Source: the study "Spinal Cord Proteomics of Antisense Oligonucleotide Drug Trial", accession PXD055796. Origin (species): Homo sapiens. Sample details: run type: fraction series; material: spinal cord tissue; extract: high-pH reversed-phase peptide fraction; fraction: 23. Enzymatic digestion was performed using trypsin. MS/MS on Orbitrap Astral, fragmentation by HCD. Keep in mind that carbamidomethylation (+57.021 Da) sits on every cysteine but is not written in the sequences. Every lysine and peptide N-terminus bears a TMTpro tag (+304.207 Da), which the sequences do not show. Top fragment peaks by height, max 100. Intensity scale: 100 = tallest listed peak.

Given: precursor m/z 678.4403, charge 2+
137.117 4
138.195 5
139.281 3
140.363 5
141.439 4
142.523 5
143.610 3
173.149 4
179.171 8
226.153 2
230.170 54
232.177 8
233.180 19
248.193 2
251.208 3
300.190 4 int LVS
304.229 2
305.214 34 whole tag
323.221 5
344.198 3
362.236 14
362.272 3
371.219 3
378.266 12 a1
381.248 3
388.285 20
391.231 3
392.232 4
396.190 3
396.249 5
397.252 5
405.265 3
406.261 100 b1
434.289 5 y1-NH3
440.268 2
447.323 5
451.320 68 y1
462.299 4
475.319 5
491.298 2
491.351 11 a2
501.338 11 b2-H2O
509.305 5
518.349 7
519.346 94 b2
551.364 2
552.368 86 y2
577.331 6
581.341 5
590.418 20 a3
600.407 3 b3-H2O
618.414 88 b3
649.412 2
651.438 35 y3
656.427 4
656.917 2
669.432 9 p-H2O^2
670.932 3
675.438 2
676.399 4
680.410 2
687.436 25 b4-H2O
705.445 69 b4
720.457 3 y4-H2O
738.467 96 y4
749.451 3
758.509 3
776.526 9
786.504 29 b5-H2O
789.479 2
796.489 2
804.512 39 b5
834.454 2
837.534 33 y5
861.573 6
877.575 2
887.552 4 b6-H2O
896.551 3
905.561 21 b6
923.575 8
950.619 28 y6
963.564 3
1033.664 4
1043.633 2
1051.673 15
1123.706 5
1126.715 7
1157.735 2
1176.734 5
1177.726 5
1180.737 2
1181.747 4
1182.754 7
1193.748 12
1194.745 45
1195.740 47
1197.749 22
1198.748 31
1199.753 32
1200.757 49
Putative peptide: TLVSVTK
Assignment confidence: 99%
Other contenders: nothing close
Mods: only the fixed ones; Monoisotopic mass: 1354.8681 Da; Bonds covered: 6 of 6; Precursor neutral mass: 1354.866 Da; Residues the ladder does not order: none